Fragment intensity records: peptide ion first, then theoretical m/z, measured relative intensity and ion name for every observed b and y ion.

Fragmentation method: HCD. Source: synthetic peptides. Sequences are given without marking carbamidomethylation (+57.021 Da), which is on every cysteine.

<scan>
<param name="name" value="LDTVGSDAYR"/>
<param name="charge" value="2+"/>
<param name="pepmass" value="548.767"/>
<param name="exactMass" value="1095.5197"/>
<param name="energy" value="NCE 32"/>
<Mz>175.119 229.118 330.166 338.182 384.188 409.219 524.246 611.278 668.300 767.368 868.416 983.443</Mz>
<ab>50 300 200 20 10 160 50 110 999 210 210 110</ab>
<label>"y1" "b2" "b3" "y2" "y7(2+)" "y3" "y4" "y5" "y6" "y7" "y8" "y9"</label>
</scan>

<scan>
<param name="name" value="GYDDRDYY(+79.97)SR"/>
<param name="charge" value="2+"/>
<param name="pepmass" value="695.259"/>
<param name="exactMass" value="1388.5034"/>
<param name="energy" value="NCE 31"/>
<Mz>175.119 221.092 262.151 470.190 505.181 527.703 585.217 607.247 668.244 722.274 783.271 1128.367 1215.399</Mz>
<ab>160 20 30 430 40 999 130 30 240 180 140 30 30</ab>
<label>"y1" "b2" "y2" "y6(2+)" "y3" "y7(2+)" "y8(2+)" "b5" "y4" "b6" "y5" "b8" "b9"</label>
</scan>

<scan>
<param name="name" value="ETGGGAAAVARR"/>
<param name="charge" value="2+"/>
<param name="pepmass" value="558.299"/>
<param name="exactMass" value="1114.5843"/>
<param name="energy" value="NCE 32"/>
<Mz>175.119 231.098 402.257 414.744 443.254 493.778 572.363 643.400 714.437 828.480 885.501 941.480</Mz>
<ab>450 60 70 90 220 999 130 110 70 80 130 260</ab>
<label>"y1" "b2" "y3" "y9(2+)" "y10(2+)" "y11(2+)" "y5" "y6" "y7" "y9" "y10" "b11"</label>
</scan>

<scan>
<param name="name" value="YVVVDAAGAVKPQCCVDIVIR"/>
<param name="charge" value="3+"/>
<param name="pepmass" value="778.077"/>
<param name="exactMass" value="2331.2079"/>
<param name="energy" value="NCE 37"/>
<Mz>175.119 263.139 288.203 362.207 387.271 500.355 615.382 630.315 694.363 714.451 743.897 807.926 843.445 874.482 878.964 936.477 986.011 1034.512 1162.571 1259.624 1387.719 1486.787 1614.845</Mz>
<ab>100 669 30 160 50 240 50 120 130 30 10 50 30 50 40 60 40 100 60 999 150 40 20</ab>
<label>"y1" "b2" "y2" "b3" "y3" "y4" "y5" "y10(2+)" "y11(2+)" "y6" "y12(2+)" "y14(2+)" "y15(2+)" "y7" "y16(2+)" "y17(2+)" "y18(2+)" "y8" "y9" "y10" "y11" "y12" "y14"</label>
</scan>

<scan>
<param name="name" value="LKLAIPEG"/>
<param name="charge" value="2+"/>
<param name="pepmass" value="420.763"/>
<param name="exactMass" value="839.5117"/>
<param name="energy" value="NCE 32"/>
<Mz>205.082 242.186 302.135 318.726 355.270 415.219 426.307 539.392 636.444 727.435</Mz>
<ab>100 170 999 30 70 50 470 390 30 30</ab>
<label>"y2" "b2" "y3" "b6(2+)" "b3" "y4" "b4" "b5" "b6" "y7"</label>
</scan>

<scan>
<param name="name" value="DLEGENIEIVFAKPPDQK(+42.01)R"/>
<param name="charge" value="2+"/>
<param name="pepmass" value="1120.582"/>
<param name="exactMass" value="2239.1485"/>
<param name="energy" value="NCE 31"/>
<Mz>175.119 229.118 345.224 358.161 415.182 473.283 544.225 658.268 685.363 771.352 782.416 900.395 910.510 981.548 1013.479 1128.616 1227.684 1340.769 1469.811 1582.895</Mz>
<ab>30 30 30 20 30 180 30 30 60 140 999 90 160 160 60 280 200 90 100 20</ab>
<label>"y1" "b2" "y2" "b3" "b4" "y3" "b5" "b6" "y5" "b7" "y6" "b8" "y7" "y8" "b9" "y9" "y10" "y11" "y12" "y13"</label>
</scan>

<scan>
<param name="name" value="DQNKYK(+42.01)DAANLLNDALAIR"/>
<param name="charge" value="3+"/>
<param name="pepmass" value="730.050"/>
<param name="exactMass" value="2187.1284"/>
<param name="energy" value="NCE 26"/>
<Mz>175.119 244.093 288.203 358.136 359.240 443.261 467.717 472.324 486.231 499.803 503.235 538.754 543.361 595.775 649.294 652.318 658.388 772.431 819.400 823.394 858.913 885.515 934.427 973.029 998.599 1005.464 1076.501 1112.642 1183.679 1190.544 1303.628</Mz>
<ab>80 70 60 20 120 40 110 90 40 20 210 160 170 370 10 739 250 999 110 20 30 739 80 50 160 70 130 160 20 130 60</ab>
<label>"y1" "b2" "y2" "b3" "y3" "y8(2+)" "b7(2+)" "y4" "b4" "y9(2+)" "b8(2+)" "b9(2+)" "y5" "b10(2+)" "b5" "b11(2+)" "y6" "y7" "b6" "b14(2+)" "b15(2+)" "y8" "b7" "y17(2+)" "y9" "b8" "b9" "y10" "y11" "b10" "b11"</label>
</scan>

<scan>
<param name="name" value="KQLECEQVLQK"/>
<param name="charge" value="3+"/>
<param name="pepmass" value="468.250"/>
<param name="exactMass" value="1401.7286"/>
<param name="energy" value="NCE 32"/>
<Mz>147.113 244.166 250.147 257.161 275.171 308.195 370.245 388.255 394.684 487.324 499.287 508.247 615.382 659.318 744.425 788.361 904.456 916.419 1015.488</Mz>
<ab>659 100 40 589 619 40 609 999 50 929 739 40 410 519 220 310 60 290 130</ab>
<label>"y1" "y4(2+)" "b4(2+)" "b2" "y2" "y5(2+)" "b3" "y3" "b6(2+)" "y4" "b4" "b8(2+)" "y5" "b5" "y6" "b6" "y7" "b7" "b8"</label>
</scan>

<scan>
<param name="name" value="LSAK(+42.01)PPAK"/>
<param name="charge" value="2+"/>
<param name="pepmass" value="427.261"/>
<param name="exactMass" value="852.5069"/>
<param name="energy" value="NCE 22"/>
<Mz>147.113 201.123 272.160 291.684 315.203 327.203 370.719 412.255 442.266 582.361 653.398 707.409 740.430</Mz>
<ab>30 749 20 30 20 360 310 859 170 230 999 10 899</ab>
<label>"y1" "b2" "b3" "y5(2+)" "y3" "y6(2+)" "y7(2+)" "y4" "b4" "y5" "y6" "b7" "y7"</label>
</scan>

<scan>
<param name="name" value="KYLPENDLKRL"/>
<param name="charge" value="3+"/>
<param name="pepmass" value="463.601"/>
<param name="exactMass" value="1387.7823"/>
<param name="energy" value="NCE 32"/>
<Mz>208.653 265.195 288.203 292.166 322.708 379.730 405.250 416.298 444.251 492.777 502.302 529.382 549.319 630.851 631.345 644.409 758.452 860.415 887.495 984.547</Mz>
<ab>20 160 60 30 30 60 100 200 40 999 30 110 160 30 50 70 110 20 70 170</ab>
<label>"y3(2+)" "y4(2+)" "y2" "b2" "y5(2+)" "y6(2+)" "b3" "y3" "y7(2+)" "y8(2+)" "b4" "y4" "y9(2+)" "y10(2+)" "b5" "y5" "y6" "b7" "y7" "y8"</label>
</scan>

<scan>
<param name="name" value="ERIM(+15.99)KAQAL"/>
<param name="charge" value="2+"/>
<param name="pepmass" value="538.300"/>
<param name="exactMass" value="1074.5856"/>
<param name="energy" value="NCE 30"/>
<Mz>132.102 203.139 286.151 331.198 337.686 373.205 395.728 399.235 402.235 437.234 472.753 473.779 546.270 674.365 677.365 745.403 790.449 873.461 944.498</Mz>
<ab>270 370 200 180 30 250 10 260 60 559 999 470 679 270 30 440 60 190 30</ab>
<label>"y1" "y2" "b2" "y3" "b5(2+)" "b6(2+)" "y7(2+)" "b3" "y4" "b7(2+)" "b8(2+)" "y8(2+)" "b4" "b5" "y6" "b6" "y7" "b7" "b8"</label>
</scan>

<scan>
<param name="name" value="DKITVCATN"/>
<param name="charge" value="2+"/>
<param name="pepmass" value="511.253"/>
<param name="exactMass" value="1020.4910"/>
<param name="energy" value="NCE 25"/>
<Mz>133.061 234.108 244.129 305.146 357.213 359.184 394.702 445.226 458.261 465.176 557.329 564.245 665.292 717.360 778.376 788.397 889.445</Mz>
<ab>999 599 220 150 190 80 60 180 230 649 579 160 70 180 90 350 440</ab>
<label>"y1" "y2" "b2" "y3" "b3" "b6(2+)" "b7(2+)" "b8(2+)" "b4" "y4" "b5" "y5" "y6" "b6" "y7" "b7" "b8"</label>
</scan>

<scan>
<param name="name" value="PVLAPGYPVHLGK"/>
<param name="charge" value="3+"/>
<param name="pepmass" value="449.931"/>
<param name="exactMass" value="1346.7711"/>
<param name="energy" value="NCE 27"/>
<Mz>147.113 197.128 204.134 227.642 310.213 317.218 325.703 381.250 407.235 454.277 478.302 484.272 516.287 519.790 535.324 553.346 576.332 601.340 650.398 698.387 813.462 870.483 967.536 1038.573</Mz>
<ab>40 280 60 30 190 80 699 300 50 270 20 889 10 130 599 130 20 10 999 130 40 100 110 20</ab>
<label>"y1" "b2" "y2" "y4(2+)" "b3" "y3" "y6(2+)" "b4" "y7(2+)" "y4" "b5" "y9(2+)" "b10(2+)" "y10(2+)" "b6" "y5" "y11(2+)" "b12(2+)" "y6" "b7" "y7" "y8" "y9" "y10"</label>
</scan>